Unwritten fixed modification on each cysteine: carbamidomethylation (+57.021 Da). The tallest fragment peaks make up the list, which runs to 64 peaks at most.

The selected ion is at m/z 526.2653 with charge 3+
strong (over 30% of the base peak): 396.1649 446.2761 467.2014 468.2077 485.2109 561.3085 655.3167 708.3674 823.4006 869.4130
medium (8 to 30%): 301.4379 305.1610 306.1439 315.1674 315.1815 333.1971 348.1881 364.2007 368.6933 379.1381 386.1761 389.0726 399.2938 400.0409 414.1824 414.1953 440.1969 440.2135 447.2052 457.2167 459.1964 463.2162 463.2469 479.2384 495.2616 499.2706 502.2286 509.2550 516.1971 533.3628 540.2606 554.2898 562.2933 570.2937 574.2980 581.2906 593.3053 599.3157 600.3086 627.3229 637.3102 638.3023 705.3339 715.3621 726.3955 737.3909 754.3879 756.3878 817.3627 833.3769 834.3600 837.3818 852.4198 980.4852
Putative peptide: EFHALGVDFDLWK (very high, 99%)
Mass error: +1.2 ppm; Share of listed intensity explained: 49%; Protein match: Arginine--tRNA ligase (argS, B8H4W0); Residues the ladder does not order: E1-H3, L5-G6, W12-K13
Fragment annotation: y2-H2O = 315.1815 | y2 = 333.1971 | b7-H2O^2+ = 368.6933 | a3 = 386.1761 | b3-H2O = 396.1649 | b3 = 414.1824 | y3 = 446.2761 | a4 = 457.2167 | b4-H2O = 467.2014 | b4 = 485.2109 | y4 = 561.3085 | a6 = 627.3229 | b6-H2O = 637.3102 | b6 = 655.3167 | y5 = 708.3674 | y12-H2O^2+ = 715.3621 | a7 = 726.3955 | b7 = 754.3879 | y6 = 823.4006 | b8 = 869.4130

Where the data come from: Source organism: Caulobacter vibrioides NA1000. Sample details: strain: NA1000; material: whole cells. Peptides were produced with trypsin as the protease. Data acquired on timsTOF Pro.